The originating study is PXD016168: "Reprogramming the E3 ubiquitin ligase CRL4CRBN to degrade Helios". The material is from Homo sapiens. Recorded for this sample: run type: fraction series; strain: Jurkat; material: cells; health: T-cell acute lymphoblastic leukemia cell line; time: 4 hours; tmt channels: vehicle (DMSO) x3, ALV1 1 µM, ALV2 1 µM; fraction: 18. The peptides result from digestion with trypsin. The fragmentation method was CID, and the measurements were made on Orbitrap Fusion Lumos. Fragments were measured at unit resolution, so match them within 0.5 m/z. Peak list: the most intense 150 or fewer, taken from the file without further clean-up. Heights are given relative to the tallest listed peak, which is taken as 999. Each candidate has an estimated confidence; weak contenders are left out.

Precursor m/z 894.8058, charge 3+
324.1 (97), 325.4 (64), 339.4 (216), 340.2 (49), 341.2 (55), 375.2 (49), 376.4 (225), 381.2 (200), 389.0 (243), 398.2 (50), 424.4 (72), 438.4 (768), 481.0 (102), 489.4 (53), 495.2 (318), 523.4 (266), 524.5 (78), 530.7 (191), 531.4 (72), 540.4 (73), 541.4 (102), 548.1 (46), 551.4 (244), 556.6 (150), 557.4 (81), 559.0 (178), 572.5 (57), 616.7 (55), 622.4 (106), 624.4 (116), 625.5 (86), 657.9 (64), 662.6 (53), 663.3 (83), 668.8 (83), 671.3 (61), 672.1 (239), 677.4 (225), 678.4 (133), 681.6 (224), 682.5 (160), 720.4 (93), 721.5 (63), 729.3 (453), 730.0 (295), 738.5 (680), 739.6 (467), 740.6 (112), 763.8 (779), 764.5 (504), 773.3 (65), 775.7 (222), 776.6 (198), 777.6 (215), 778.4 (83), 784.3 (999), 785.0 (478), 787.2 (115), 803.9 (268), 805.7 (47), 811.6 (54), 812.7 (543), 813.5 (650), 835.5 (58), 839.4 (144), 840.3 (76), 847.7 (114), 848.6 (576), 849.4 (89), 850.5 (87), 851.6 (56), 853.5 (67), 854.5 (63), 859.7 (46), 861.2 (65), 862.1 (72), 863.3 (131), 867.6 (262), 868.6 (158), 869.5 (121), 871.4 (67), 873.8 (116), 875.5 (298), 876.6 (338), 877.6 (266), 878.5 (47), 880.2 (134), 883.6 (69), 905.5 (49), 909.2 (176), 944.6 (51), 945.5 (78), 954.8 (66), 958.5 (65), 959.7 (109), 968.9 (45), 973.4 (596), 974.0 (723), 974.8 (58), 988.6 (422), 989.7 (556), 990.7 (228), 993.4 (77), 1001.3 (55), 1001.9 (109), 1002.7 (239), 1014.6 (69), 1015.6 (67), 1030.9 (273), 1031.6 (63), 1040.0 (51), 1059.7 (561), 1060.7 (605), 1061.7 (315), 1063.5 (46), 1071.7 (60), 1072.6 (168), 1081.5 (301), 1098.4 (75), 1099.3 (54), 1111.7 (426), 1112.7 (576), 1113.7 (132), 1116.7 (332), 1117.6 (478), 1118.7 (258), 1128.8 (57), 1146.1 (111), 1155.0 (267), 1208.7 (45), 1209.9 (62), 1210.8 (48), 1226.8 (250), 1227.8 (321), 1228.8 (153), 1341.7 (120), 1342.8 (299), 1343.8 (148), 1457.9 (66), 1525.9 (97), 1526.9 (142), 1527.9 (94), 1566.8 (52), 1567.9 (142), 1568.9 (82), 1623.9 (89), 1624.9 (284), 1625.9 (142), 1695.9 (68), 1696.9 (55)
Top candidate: [TMT6plex]-YFHVVIAGPQDS[Formyl]PFEGGTFK[TMT6plex]
How sure: strong
Modifications: a TMT 6/10/11-plex tag on the N-terminus, formylation on S12 and a TMT 6/10/11-plex tag on K20
Mass error: +2.2 ppm
Taxon: Homo sapiens
Measured neutral mass: 2681.396 Da
Ion assignments: [(339.4, "b3(2+)"), (376.4, "y1"), (389.0, "b4(2+)"), (438.4, "b5(2+)"), (523.4, "y2"), (524.5, "y2 isotope"), (540.4, "b2"), (559.0, "b8(2+)"), (624.4, "y3"), (677.4, "b3"), (681.6, "y4"), (729.3, "b11(2+)"), (738.5, "y5"), (764.5, "y19(3+)"), (777.6, "b12-H2O(2+)"), (784.3, "y12(2+)"), (812.7, "y13(2+)"), (867.6, "y6"), (868.6, "y6 isotope"), (875.5, "b5"), (973.4, "b15(2+)"), (988.6, "b6"), (1014.6, "y7"), (1059.7, "b7"), (1111.7, "y8"), (1116.7, "b8"), (1208.7, "y9-H2O"), (1226.8, "y9"), (1341.7, "y10 or b10"), (1566.8, "y12"), (1623.9, "y13")]